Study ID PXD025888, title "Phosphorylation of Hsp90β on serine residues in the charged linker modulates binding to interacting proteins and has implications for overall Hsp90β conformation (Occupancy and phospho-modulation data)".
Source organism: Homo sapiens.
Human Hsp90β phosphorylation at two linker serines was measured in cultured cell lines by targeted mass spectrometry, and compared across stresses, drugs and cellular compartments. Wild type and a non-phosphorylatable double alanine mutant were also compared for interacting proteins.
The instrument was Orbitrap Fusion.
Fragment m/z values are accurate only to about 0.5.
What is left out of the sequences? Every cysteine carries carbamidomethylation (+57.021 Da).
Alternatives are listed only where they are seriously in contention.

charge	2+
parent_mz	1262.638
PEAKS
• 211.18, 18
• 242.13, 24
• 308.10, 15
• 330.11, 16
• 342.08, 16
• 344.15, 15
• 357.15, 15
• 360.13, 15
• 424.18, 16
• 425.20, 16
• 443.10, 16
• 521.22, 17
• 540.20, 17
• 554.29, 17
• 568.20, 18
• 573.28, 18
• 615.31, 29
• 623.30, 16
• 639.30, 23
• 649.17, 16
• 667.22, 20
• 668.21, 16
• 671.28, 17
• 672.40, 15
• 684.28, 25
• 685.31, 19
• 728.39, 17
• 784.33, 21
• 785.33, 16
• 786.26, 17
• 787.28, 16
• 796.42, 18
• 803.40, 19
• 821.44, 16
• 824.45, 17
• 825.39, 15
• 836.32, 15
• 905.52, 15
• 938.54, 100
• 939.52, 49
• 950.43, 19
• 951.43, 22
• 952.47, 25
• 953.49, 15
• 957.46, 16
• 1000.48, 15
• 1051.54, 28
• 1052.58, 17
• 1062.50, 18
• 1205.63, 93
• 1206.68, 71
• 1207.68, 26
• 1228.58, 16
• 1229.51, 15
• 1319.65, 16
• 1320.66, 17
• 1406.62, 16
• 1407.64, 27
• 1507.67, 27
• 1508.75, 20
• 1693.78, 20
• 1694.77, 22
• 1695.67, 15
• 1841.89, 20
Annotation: 615.31 y(5), 728.39 y(6) +L, 938.54 y(8) +PL, 1051.54 y(9) +L, 1205.63 y(11) +PG, 1319.65 y(12) +N, 1406.62 y(13) +S, 1507.67 y(14) +T, 1693.78 y(15) +W, 308.10 b(3) +YGS, 684.28 b(6) +YNV, 824.45 y(7)-NH3, 568.20 b(5)-NH3, 667.22 b(6)-NH3, 1000.48 b(8)-NH3, 443.10 a(4), 803.40 a(7), 939.52 y(8) iso1, 1052.58 y(9) iso1, 1206.68 y(11) iso1, 1508.75 y(14) iso1, 1694.77 y(15) iso1
Plausible peptides:
#1 YGSYNVFWTSNPGLPLLTEMVK(+8.01)	confident
Formula: C112[13C]6H174N24[15N]2O33S; Matched intensity: 47%; Backbone bonds with an ion: 11 of 21; Taxon: Homo sapiens; Stretches of unproven order: Y1-S3, Y4-V6, P12-G13, P15-L16, T18-K22